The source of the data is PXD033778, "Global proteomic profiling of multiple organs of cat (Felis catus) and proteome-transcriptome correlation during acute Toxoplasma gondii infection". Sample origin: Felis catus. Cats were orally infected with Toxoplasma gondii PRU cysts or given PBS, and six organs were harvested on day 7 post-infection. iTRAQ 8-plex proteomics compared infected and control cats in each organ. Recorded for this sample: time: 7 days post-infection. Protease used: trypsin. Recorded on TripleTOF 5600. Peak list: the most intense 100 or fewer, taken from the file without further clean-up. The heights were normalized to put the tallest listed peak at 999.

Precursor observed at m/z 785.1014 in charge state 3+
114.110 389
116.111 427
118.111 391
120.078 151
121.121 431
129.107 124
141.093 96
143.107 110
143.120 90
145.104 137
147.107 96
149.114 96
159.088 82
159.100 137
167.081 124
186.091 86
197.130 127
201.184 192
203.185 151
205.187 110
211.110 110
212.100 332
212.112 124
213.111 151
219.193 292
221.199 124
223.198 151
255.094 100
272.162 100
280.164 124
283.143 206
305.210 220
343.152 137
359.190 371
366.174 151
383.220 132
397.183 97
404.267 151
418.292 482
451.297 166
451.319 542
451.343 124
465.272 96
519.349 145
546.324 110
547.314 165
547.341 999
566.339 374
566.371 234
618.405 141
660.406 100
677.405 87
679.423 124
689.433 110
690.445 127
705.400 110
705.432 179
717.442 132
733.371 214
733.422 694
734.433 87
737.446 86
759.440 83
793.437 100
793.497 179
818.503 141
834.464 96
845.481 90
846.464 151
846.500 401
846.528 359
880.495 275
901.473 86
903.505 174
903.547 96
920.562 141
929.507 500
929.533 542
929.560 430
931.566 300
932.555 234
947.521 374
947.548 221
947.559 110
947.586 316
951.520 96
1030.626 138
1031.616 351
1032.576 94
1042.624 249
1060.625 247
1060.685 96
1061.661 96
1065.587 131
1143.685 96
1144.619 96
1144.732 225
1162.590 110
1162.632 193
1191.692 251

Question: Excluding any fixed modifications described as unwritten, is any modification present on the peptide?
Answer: Yes, record an iTRAQ 8-plex tag on the N-terminus and an iTRAQ 8-plex tag on K15.

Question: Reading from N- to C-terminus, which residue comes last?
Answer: K (lysine).

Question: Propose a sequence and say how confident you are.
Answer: (itraq8)-LEWLTLMPNASNLDK(itraq8) (confidence 0.99)

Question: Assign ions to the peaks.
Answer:
reporter	114.110
reporter	116.111
reporter	118.111
reporter	121.121
tag ion	305.210
b1	418.292
y1	451.319
a2	519.349
b2	547.341
y2	566.339
y3	679.423
a3	705.432
b3	733.422
a4	818.503
b4	846.500
y5	880.495
b5-18	929.533
b5	947.548
y6	951.520
b6-18	1042.624
b6	1060.625
y7	1065.587
y8-18	1144.619
y8	1162.632
b7	1191.692

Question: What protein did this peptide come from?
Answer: Extended synaptotagmin 2 (ESYT2, A0ABI7VRF6), residues 421 to 435.

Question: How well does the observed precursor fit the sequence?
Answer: Computed m/z 785.1064, giving -6.3 ppm error.